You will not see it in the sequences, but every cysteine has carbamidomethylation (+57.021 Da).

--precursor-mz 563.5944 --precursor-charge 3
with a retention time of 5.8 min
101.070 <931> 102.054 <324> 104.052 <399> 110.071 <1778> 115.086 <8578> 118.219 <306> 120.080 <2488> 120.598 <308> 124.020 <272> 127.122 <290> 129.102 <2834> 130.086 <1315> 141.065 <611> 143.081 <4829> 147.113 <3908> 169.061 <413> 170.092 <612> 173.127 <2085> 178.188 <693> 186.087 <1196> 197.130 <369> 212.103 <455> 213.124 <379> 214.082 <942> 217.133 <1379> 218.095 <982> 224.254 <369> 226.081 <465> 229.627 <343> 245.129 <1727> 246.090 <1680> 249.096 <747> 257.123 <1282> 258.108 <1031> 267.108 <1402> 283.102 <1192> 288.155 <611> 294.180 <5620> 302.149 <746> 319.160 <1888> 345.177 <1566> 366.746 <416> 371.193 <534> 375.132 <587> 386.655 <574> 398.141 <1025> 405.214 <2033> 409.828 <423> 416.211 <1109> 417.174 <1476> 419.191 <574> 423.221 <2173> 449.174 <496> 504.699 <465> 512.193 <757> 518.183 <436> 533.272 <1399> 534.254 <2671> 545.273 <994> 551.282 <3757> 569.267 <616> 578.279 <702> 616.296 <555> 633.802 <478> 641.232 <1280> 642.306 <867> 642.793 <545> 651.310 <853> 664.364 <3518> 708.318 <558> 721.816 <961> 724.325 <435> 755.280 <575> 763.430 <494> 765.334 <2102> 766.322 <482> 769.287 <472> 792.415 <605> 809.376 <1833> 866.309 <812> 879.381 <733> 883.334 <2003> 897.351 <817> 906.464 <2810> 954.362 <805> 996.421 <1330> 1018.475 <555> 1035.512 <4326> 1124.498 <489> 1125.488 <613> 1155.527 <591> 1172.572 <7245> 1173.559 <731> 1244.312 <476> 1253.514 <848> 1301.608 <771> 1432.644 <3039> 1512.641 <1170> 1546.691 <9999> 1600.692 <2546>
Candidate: AANMEHENQIQEFK [99%]
Chemical formula: C71H109N21O25S; Monoisotopic mass: 1687.7624 Da; Bonds covered: 13 of 13; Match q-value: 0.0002; Measured neutral mass: 1687.761 Da
Fragment matches:
147.113 y1 +K
294.180 y2 +F
423.221 y3 +E
551.282 y4 +Q
664.364 y5 +I
792.415 y6 +Q
906.464 y7 +N
1035.512 y8 +E
1172.572 y9 +H
1301.608 y10 +E
651.310 y10^2
1432.644 y11 +M
1546.691 y12 +N
809.376 y13^2 +A
143.081 b2 +AA
257.123 b3 +N
897.351 b8
449.174 b8^2
129.102 y1-18
130.086 y1-17
405.214 y3-18
533.272 y4-18
534.254 y4-17
1018.475 y8-17
1155.527 y9-17
578.279 y9-17^2
642.306 y10-18^2
642.793 y10-17^2
708.318 y11-17^2
765.334 y12-17^2
1600.692 y13-17
504.699 b9-17^2
115.086 a2
186.087 AN internal
218.095 NM-28 internal
246.090 NM internal
249.096 EH-18 internal
258.108 QE internal
267.108 EH internal
371.193 IQE internal
375.132 NME internal
512.193 NMEH internal
101.070 imm. Q
102.054 imm. E
104.052 imm. M
110.071 imm. H
120.080 imm. F

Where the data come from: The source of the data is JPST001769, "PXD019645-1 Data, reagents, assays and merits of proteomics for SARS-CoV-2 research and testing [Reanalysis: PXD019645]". Cleaved with trypsin. Which instrument? Orbitrap Fusion Lumos.